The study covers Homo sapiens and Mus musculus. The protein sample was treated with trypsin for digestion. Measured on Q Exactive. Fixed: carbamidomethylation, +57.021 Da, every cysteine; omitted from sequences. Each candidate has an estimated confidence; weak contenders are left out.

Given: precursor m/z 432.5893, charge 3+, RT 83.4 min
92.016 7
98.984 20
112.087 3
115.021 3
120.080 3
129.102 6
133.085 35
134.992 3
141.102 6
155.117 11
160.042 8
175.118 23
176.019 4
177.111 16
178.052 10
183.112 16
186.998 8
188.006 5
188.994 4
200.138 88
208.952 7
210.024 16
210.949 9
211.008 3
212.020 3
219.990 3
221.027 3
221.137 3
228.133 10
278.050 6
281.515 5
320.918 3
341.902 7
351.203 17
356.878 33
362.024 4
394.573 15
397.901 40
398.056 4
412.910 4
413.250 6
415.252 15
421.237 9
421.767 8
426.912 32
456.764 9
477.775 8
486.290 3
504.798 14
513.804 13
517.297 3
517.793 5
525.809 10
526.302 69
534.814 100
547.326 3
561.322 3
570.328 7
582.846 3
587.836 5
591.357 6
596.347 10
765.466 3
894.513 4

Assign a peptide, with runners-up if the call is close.
NLPERLLRER
ID confidence: firm

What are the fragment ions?
112.087 is immonium R-NH3, 175.118 is y1, 200.138 is a2, 228.133 is b2, 356.878 is y8+++, 394.573 is y9+++, 413.250 is y6-NH3++, 421.767 is y6++, 426.912 is precursor-NH3+++, 477.775 is y7-NH3++, 486.290 is y7++, 525.809 is y8-H2O++, 526.302 is y8-NH3++, 534.814 is y8++, 561.322 is b9++, 582.846 is y9-NH3++, 591.357 is y9++, 765.466 is PERLLR internal